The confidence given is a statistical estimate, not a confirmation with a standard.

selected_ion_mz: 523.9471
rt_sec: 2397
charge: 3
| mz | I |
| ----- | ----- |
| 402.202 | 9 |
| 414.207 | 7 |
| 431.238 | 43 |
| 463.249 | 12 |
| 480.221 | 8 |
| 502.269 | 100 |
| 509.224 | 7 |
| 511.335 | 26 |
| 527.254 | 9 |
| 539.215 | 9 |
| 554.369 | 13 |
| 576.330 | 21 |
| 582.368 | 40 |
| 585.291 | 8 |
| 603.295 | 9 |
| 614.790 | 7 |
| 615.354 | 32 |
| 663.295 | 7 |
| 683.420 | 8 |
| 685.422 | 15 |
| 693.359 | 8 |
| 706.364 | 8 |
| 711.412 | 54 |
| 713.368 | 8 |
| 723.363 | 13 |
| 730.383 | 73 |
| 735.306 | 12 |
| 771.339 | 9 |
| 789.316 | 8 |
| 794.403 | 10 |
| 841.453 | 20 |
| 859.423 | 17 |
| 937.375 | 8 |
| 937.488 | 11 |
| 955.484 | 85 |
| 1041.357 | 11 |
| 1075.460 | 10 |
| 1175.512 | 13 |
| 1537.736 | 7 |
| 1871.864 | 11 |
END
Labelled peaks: 431.24 y3; 502.27 y4; 615.35 y5; 730.38 y6; 859.42 y7; 511.34 b4; 582.37 b5; 711.41 b6; 955.48 b8; 414.21 y3-NH3; 713.37 y6-NH3; 937.49 b8-H2O; 683.42 a6
Potential peptides:
1) LRQLAEEDLAQQR - confident
Elemental formula: C65H112N22O23
Calculated mass: 1568.8271 Da
Precursor mass error: -4.8 ppm
Intensity explained: 64%
Taxon: Homo sapiens
Observed mass: 1568.819 Da
Stretches of unproven order: L1-L4, Q11-R13

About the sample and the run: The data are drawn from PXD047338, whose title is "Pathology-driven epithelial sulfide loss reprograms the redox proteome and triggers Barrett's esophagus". The specimen is from Homo sapiens. The sample: material: esophageal biopsy. Proteins were proteolysed with trypsin. The instrument in this experiment was timsTOF Pro 2.